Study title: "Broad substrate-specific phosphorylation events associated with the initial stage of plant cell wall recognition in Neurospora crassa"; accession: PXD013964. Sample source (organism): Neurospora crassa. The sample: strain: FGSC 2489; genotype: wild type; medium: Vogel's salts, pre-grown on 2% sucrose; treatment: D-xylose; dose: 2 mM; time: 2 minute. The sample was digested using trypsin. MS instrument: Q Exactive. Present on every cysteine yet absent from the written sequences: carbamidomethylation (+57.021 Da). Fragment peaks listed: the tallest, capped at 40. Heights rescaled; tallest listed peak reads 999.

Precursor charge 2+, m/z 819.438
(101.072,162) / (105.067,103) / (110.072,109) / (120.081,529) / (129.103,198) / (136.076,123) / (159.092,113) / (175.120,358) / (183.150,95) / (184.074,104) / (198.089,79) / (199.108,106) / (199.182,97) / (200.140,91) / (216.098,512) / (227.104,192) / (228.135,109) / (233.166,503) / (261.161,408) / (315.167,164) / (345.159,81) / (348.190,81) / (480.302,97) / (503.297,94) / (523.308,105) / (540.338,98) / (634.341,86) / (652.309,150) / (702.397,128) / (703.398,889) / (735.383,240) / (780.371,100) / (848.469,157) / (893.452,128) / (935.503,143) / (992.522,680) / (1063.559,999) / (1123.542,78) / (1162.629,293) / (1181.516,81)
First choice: LFSQVAGSLTMTNLR [0.99]
Modified residues: none
Explained intensity: 64%
Backbone bonds with an ion: 11 of 14
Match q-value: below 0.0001
Organism: Neurospora crassa
Fragment matches:
y1 +R 175.120
y4 +TNL 503.297
y5 +M 634.341
y6 +T 735.383
y7 +L 848.469
y8 +S 935.503
y9 +G 992.522
y10 +A 1063.559
y11 +V 1162.629
b2 +LF 261.161
b3 +S 348.190
a2 233.166
int SQ-H2O 198.089
int QV-CO 200.140
int SQ 216.098
int QV 228.135
int SQV 315.167
imm Q 101.072
imm F 120.081